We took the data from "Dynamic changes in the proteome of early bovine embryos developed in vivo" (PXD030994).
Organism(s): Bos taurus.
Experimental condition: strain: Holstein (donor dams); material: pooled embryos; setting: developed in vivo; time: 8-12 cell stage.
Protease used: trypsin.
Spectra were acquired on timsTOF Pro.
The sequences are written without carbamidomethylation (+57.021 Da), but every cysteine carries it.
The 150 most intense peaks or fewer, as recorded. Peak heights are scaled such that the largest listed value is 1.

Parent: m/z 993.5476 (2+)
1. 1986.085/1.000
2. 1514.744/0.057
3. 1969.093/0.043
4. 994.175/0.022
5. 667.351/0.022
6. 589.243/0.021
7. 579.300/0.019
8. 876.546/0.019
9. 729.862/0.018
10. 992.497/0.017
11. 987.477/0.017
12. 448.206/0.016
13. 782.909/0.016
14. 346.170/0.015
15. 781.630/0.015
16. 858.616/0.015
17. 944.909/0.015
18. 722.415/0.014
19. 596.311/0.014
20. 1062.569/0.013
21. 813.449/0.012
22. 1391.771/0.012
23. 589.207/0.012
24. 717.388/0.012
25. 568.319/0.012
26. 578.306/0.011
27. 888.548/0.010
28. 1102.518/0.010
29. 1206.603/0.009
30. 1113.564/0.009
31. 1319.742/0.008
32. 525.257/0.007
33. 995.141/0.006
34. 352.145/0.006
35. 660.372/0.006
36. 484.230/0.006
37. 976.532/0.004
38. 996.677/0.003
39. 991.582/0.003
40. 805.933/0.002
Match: FPTHLATQVDLAYGLVLK (confidence 90%)
Precursor mass error: -9.0 ppm
Intensity explained: 76%
Backbone bonds with an ion: 6 of 17
Protein: Transducin-like enhancer protein 6 (TLE6, A0AAA9ST08)
Species: Bos taurus
Assigned peaks:
* 1986.085 = precursor
* 1514.744 = b_14
* 667.351 = b_6
* 876.546 = y_8
* 346.170 = b_3
* 596.311 = b_5
* 568.319 = a_5
* 578.306 = b_5-H2O
* 1206.603 = b_11-NH3
* 1319.742 = y_12
* 660.372 = y_12++
* 991.582 = y_9